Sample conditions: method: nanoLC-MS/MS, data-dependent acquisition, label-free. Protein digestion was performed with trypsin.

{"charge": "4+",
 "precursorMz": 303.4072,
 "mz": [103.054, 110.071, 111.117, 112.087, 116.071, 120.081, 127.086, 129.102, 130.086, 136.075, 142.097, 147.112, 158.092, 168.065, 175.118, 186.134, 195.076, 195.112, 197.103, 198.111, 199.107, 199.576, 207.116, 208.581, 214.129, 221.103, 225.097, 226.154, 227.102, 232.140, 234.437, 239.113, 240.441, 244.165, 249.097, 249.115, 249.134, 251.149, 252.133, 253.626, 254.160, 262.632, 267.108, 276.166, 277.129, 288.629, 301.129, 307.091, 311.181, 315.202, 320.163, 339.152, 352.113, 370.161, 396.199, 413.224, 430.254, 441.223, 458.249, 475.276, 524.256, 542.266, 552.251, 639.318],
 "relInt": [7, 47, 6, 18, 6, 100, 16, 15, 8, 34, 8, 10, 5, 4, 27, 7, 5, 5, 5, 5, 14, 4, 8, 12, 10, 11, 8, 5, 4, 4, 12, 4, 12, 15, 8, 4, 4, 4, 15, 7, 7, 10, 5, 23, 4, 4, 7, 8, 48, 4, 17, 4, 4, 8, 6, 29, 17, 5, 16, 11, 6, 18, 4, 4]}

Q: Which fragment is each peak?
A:
120.081 Imm-F
311.181 b2
110.071 Imm-H
413.224 y3
175.118 y1
276.166 y2
542.266 y4
112.087 Imm-R-NH3
430.254 a3
320.163 y5^2+
458.249 b3
199.107 int(PE-CO)
221.103 int(HT-H2O)
214.129 b1
262.632 y4-H2O^2+
249.097 int(EH-H2O)
207.116 y3^2+
186.134 a1
524.256 y4-H2O
396.199 y3-NH3
198.111 y3-H2O^2+
441.223 b3-NH3
267.108 int(EH)
158.092 y1-NH3
239.113 int(HT)
227.102 int(PE)
639.318 y5

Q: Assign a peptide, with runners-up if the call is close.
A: [Carbamidomethyl]-RPFNPEHTR, 0.85

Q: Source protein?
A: Alpha-1-antiproteinase (Serpina1, P17475), residues 214 to 222; number of other genes with the same peptide: 1.

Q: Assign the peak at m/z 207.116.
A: Identity of m/z 207.116: y3^2+ - the last 3 residues (HTR), charge 2+.

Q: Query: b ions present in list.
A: b1, b2 and b3.